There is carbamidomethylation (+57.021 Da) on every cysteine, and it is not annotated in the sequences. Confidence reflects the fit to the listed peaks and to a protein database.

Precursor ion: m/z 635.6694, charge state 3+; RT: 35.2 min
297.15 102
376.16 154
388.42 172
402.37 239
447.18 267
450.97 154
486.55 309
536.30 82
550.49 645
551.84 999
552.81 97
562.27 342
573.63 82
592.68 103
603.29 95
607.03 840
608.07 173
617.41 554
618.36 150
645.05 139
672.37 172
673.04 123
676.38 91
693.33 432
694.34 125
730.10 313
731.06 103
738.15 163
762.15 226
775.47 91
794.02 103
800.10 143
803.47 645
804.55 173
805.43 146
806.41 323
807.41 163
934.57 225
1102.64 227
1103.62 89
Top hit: LLRPHWPAQLMDASGGR [99%]
Elemental formula: C84H133N27O22S
Mass error: +1.3 ppm
Explained intensity: 84%
Cleavages seen: 10 of 16
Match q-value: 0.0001
Stretches of unproven order: L1-R3, P4-H5, S14-R17
Annotated peaks: 376.16 (y4), 402.37 (b6^2+), 447.18 (y5), 450.97 (b7^2+), 486.55 (b8^2+), 550.49 (b9^2+), 551.84 (y11^2+), 562.27 (y6), 607.03 (b10^2+), 617.41 (b5), 618.36 (b5 isotope), 645.05 (y12^2+), 672.37 (b11^2+), 676.38 (y7-17), 693.33 (y7), 694.34 (y7 isotope), 730.10 (b12^2+), 762.15 (y14^2+), 775.47 (a6), 800.10 (b14-18^2+), 803.47 (b6), 804.55 (b6 isotope), 806.41 (y8), 807.41 (y8 isotope), 934.57 (y9), 1102.64 (y11), 1103.62 (y11 isotope)

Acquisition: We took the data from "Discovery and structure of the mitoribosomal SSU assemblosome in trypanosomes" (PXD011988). The analysed material came from Trypanosoma brucei brucei TREU927. Conditions of this sample: strain: TREU927; material: affinity-purified mitoribosomal small subunit assembly intermediate. Digest: trypsin. These spectra were measured on LTQ Orbitrap Elite. Fragment masses are of low resolution, good to about 0.5 m/z.